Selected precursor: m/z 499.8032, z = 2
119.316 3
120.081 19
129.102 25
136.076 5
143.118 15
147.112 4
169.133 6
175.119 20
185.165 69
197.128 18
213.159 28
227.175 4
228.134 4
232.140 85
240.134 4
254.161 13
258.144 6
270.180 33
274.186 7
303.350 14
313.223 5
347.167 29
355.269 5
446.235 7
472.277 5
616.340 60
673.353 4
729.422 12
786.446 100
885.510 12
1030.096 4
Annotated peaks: y8 786.446, y2 232.140, a2 185.165, y6 616.340, b3 270.180, y3 347.167, b2 213.159, y1 175.119, y9 885.510, y7 729.422, y4 446.235, int(GIG) 228.134
Sequence: IVGIGIVN(deam)GR, confident, 99%
Formula: C44H79N13O13
Calculated mass: 997.5920 Da
Residues the ladder does not order: G5-I6

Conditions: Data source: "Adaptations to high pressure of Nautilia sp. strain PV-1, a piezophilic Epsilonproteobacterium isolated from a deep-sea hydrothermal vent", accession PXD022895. In terms of species, the sample is from Nautilia sp. PV-1. The study examines how hydrostatic pressure affects protein expression in a piezophilic, thermophilic, chemolithoautotrophic deep-sea vent bacterium. Cells were grown in a high-pressure continuous culture at high pressure (20 MPa) and low pressure, and in low-pressure batch culture, and compared by label-free spectral-counting proteomics with two biological and two technical replicates. Conditions of this sample: strain: PV-1; material: cells; genome: NZ_CP026530. Proteins were digested with trypsin. The peptides were measured on Q Exactive HF.